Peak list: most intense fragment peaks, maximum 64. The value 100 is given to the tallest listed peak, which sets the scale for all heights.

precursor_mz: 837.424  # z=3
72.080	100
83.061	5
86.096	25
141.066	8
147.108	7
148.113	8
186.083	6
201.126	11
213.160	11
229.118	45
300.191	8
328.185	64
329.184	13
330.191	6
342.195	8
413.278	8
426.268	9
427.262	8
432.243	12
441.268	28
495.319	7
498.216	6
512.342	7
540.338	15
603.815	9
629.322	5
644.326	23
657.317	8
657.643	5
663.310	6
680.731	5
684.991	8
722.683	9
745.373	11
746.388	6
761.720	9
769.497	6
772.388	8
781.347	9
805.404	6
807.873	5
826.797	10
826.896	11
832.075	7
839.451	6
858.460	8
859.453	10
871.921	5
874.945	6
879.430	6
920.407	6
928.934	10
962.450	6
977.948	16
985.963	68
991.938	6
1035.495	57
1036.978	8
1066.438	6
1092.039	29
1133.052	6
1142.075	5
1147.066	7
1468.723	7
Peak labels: 432.243 (y4), 644.326 (y6), 745.373 (y7), 858.460 (y8), 871.921 (y17^2+), 928.934 (y18^2+), 985.963 (y19^2+), 1035.495 (y20^2+), 1092.039 (y21^2+), 229.118 (b2), 328.185 (b3), 441.268 (b4), 540.338 (b5), 839.451 (b8), 826.896 (b16^2+), 1133.052 (y22-NH3^2+), 874.945 (b17-NH3^2+), 201.126 (a2), 300.191 (a3), 413.278 (a4), 512.342 (a5), 213.160 (int. VL), 426.268 (int. VLVN), 498.216 (int. PDGVE), 72.080 (immonium V), 86.096 (immonium L/I)
Matches:
#1 LDVLVNNAGAHFSEGQLTPDGVEK 0.99
Molecular formula: C109H172N30O38
Calculated monoisotopic mass: 2509.2449 Da
Explained intensity: 67%
Bonds covered: 11 of 23
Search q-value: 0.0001
Precursor neutral mass: 2509.250 Da
Residues the ladder does not order: L1-D2, G9-Q16, P19-D20, G21-K24

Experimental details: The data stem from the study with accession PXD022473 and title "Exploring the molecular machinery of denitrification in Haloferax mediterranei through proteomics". Sampled organism(s): Haloferax mediterranei ATCC 33500. Sample conditions: strain: R-4 (ATCC 33500); material: membrane fraction (detergent micelles); genotype: wild type; treatment: anaerobic with 50 mM nitrate (denitrifying); time: 6 days anaerobic incubation; medium: 20% salt water with 0.5% yeast extract; extract: Triton X-100 solubilised membrane proteins; method: reversed-phase peptide LC, positive ESI QTOF, Auto MS/MS. Proteins were cut into peptides with trypsin. The method of fragmentation was CID.